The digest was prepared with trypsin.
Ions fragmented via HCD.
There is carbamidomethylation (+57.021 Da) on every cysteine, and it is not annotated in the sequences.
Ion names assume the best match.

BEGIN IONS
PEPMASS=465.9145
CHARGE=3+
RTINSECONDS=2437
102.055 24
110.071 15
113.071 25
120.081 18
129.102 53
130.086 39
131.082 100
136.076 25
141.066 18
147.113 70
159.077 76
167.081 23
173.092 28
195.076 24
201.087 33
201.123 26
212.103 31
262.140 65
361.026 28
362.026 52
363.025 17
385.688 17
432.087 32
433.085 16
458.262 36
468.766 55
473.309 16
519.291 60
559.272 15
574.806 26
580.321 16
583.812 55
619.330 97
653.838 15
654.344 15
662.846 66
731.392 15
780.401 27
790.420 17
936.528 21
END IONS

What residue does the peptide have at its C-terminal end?
The residue is lysine (K).

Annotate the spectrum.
[(131.082, "a2"), (619.330, "y11²⁺"), (159.077, "b2"), (147.113, "y1"), (662.846, "y12²⁺"), (262.140, "y2"), (519.291, "y9²⁺"), (468.766, "y8²⁺"), (583.812, "y10²⁺"), (129.102, "y1-H2O"), (130.086, "y1-NH3"), (458.262, "y4"), (201.087, "int. AE"), (212.103, "b3-H2O"), (173.092, "int. AE-CO"), (574.806, "y10-H2O²⁺"), (102.055, "imm(E)"), (936.528, "y8"), (141.066, "b2-H2O"), (654.344, "y12-H2O²⁺+i"), (653.838, "y12-H2O²⁺")]

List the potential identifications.
ASAETPRPQPVDK
Posterior probability: 99%

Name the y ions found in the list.
y1, y2, y4, y8, y9, y10, y11 and y12.

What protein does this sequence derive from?
RING finger protein 214 (RNF214, Q8ND24), residues 542 to 554.

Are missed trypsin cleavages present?
None were missed.

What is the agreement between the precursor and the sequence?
+4.5 ppm, based on a calculated m/z of 465.9124.